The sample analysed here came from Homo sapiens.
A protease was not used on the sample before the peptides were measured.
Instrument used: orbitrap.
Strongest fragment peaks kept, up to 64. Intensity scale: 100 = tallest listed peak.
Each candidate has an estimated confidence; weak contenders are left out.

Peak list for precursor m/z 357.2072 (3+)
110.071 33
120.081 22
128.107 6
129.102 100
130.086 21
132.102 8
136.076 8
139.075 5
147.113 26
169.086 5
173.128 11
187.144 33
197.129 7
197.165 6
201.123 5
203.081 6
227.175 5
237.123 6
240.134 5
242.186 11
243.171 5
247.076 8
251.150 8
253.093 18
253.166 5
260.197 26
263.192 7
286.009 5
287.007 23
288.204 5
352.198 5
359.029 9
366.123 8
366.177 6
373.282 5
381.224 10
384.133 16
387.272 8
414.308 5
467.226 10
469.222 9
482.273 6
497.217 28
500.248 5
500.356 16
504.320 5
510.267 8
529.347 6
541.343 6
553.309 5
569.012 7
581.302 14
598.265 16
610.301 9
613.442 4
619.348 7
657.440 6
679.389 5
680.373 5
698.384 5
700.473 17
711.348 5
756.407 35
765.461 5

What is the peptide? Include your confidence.
VTLHDMILK
Assignment confidence: firm

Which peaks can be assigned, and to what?
Imm-H = 110.071 | y_1-H2O = 129.102 | y_1-NH3 = 130.086 | y_1 = 147.113 | a_2 = 173.128 | y_3 2+ = 187.144 | b_2 = 201.123 | y_2-H2O = 242.186 | y_2-NH3 = 243.171 | y_2 = 260.197 | internal TLH = 352.198 | internal LHD = 366.177 | y_3 = 373.282 | internal HDM = 384.133 | internal TLHD = 467.226 | internal LHDM = 497.217 | y_4 = 504.320 | y_5 = 619.348 | y_6 = 756.407

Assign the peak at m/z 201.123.
m/z 201.123 = b_2; the first 2 residues (VT), charge 1+.

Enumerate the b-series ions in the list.
b2.

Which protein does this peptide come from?
Proteasome activator complex subunit 3 (PSME3, P61289), residues 229 to 237.

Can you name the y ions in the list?
y1, y2, y3, y4, y5 and y6.